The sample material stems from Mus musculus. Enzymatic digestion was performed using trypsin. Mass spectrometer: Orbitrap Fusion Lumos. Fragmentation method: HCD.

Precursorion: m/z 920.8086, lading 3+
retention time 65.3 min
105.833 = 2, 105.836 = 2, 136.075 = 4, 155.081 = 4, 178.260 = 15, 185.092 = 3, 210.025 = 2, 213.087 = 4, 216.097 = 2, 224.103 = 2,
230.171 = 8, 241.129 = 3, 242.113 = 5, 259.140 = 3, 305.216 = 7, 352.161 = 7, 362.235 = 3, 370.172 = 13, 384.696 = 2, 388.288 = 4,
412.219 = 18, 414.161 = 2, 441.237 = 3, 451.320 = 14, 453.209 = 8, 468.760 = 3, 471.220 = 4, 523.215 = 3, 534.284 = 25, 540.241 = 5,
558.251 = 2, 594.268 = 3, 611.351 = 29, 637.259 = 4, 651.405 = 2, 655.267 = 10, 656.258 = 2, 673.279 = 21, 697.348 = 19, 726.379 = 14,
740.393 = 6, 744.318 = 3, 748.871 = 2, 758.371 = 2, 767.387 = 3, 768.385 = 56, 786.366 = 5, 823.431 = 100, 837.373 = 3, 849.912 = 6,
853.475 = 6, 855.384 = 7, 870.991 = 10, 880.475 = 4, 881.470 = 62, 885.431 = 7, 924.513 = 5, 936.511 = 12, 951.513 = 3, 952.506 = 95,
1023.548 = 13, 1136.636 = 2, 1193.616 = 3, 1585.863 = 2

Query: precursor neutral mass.
M = (m/z − 1.00728) × 3 = 2759.404 Da.

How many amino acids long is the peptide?
21 residues.

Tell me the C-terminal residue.
K (lysine).

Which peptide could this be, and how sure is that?
#1 [+304.2071]-GGDYALAPGSQTSDLSLPDC[+57.0215]K[+304.2071] (99%)

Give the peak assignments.
136.075 imm Y
155.081 int(PG)
185.092 int(PD-CO)
213.087 int(PD)
216.097 int(SQ)
224.103 int(PGS-H2O)
242.113 int(PGS)
305.216 whole tag
362.235 b1
370.172 int(PGSQ)
412.219 y4^2+
451.320 y1
468.760 y5^2+
471.220 int(PGSQT)
534.284 b3
558.251 int(PGSQTS)
611.351 y2
697.348 b4
726.379 y3
740.393 a5
768.385 b5
823.431 y4
853.475 a6
881.470 b6
924.513 a7
936.511 y5
952.506 b7
1023.548 y6
1136.636 y7
1193.616 b10

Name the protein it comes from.
H-2 class I histocompatibility antigen, K-Q alpha chain (H2-K1, P14428), residues 298 to 318; the same sequence is also encoded elsewhere (other genes: 2).

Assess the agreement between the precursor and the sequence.
The calculated m/z comes out at 920.8050, for an error of +3.9 ppm.

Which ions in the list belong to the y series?
y1, y2, y3, y4, y5, y6 and y7.